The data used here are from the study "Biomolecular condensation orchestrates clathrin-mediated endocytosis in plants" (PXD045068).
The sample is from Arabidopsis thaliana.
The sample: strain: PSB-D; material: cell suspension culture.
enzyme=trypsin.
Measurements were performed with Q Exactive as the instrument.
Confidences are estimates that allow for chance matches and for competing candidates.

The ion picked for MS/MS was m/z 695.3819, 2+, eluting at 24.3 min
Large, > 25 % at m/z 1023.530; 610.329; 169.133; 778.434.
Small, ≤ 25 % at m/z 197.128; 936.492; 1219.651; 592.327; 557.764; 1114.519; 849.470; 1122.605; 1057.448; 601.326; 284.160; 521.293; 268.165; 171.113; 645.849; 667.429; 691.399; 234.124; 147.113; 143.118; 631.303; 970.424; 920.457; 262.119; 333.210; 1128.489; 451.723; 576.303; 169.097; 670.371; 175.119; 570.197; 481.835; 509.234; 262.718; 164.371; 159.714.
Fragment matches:
a2	143.118
y1	147.113
internal AP	169.097
internal PV-CO	169.133
b2	171.113
internal PV	197.128
b3	268.165
internal PVS	284.160
y3	333.210
y5	521.293
y6	592.327
y13-H2O(2+)	601.326
y13(2+)	610.329
y14(2+)	645.849
y7	691.399
y8	778.434
y9	849.470
y10	936.492
y11	1023.530
y12	1122.605
y13	1219.651
Shortlist:
1. VAPVSSASVASTSVK [99%]
PTMs: none
Molecular formula: C59H104N16O22
Calculated mass: 1388.7511 Da
Precursor error: -1.3 ppm
Share of listed intensity explained: 79%
Protein's organism: Arabidopsis thaliana
Residues the ladder does not order: S11-T12, S13-V14